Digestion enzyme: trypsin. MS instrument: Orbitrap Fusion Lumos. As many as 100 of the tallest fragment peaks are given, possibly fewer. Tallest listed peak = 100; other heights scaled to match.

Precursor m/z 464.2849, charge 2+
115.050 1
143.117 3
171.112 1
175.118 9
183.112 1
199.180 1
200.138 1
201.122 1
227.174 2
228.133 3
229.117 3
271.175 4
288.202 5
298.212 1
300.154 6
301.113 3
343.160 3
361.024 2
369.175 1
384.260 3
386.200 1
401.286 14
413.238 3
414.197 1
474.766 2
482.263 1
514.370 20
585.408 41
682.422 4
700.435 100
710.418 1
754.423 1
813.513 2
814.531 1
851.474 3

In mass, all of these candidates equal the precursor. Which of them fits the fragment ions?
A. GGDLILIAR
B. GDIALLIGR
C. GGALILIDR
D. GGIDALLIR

D (GGIDALLIR).

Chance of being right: 99%
Annotation: 115.050 b2+ | 143.117 GI-CO internal | 171.112 GI internal | 175.118 y1+ | 199.180 LL-CO internal | 200.138 a3+ | 201.122 ID-CO internal | 227.174 LL internal | 228.133 b3+ | 229.117 ID internal | 271.175 y2-NH3+ | 288.202 y2+ | 298.212 ALL internal | 300.154 IDA internal | 343.160 b4+ | 384.260 y3-NH3+ | 386.200 a5+ | 401.286 y3+ | 413.238 IDAL internal | 414.197 b5+ | 514.370 y4+ | 585.408 y5+ | 682.422 y6-H2O+ | 700.435 y6+ | 813.513 y7+